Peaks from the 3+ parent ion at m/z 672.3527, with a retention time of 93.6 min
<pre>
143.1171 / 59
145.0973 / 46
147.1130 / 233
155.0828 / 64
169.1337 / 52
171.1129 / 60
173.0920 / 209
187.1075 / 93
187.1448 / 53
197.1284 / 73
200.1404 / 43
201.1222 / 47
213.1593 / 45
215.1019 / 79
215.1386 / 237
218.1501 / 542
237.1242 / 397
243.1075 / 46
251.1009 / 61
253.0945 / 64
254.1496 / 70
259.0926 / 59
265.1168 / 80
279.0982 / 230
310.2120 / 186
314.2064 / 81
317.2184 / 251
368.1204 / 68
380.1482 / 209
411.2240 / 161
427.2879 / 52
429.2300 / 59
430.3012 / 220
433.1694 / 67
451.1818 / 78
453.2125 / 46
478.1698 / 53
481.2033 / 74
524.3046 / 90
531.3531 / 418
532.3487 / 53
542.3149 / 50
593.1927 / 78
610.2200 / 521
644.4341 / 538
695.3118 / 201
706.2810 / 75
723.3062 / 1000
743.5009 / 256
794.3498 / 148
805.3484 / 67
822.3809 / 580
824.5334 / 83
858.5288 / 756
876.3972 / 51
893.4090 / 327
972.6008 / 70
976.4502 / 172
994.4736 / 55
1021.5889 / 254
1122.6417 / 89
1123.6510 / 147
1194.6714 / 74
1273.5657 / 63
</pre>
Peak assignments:
- y1 +K, 147.1130
- y2 +A, 218.1501
- y3 +V, 317.2184
- y4 +L, 430.3012
- y5 +T, 531.3531
- y6 +L, 644.4341
- y7 +V, 743.5009
- y8 +D, 858.5288
- y9 +Y, 1021.5889
- y10 +T, 1122.6417
- b2 +NQ, 243.1075
- b5 +HDD, 610.2200
- b6 +I, 723.3062
- b7 +V, 822.3809
- b8 +A, 893.4090
- b9 +T, 994.4736
- y2-H2O, 200.1404
- y2-NH3, 201.1222
- y6-NH3++, 314.2064
- b4-NH3, 478.1698
- b5-NH3, 593.1927
- b6-NH3, 706.2810
- b7-NH3, 805.3484
- b8-NH3, 876.3972
- b9-H2O, 976.4502
- a6, 695.3118
- internal-VA-CO, 143.1171
- internal-AT-CO, 145.0973
- internal-AT-H2O, 155.0828
- internal-VA, 171.1129
- internal-AT, 173.0920
- internal-DV-CO, 187.1075
- internal-LT-CO, 187.1448
- internal-LT-H2O, 197.1284
- internal-IV, 213.1593
- internal-DV, 215.1019
- internal-LT, 215.1386
- internal-TY-CO, 237.1242
- internal-YD-CO, 251.1009
- internal-HD, 253.0945
- internal-TY, 265.1168
- internal-YD, 279.0982
- internal-HDD, 368.1204
- internal-TYD, 380.1482
- internal-ATYD, 451.1818
- internal-HDDI, 481.2033
Interpretation: NQHDDIVATYDVLTLVAK
Probability correct: 99%
Elemental formula: C89H143N23O30
Calculated monoisotopic mass: 2014.0371 Da
Mass error: -0.4 ppm
Intensity explained: 86%
Bond coverage: 14 of 17
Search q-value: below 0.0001
Order taken from the database: N1-Q2, H3-D5

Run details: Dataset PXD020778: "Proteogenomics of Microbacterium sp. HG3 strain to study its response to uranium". The sample originates from Microbacterium sp. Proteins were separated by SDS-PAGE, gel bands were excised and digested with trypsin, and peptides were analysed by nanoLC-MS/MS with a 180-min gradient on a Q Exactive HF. Conditions of this sample: strain: HG3. The enzyme used for digestion was trypsin. Source instrument: Q Exactive HF.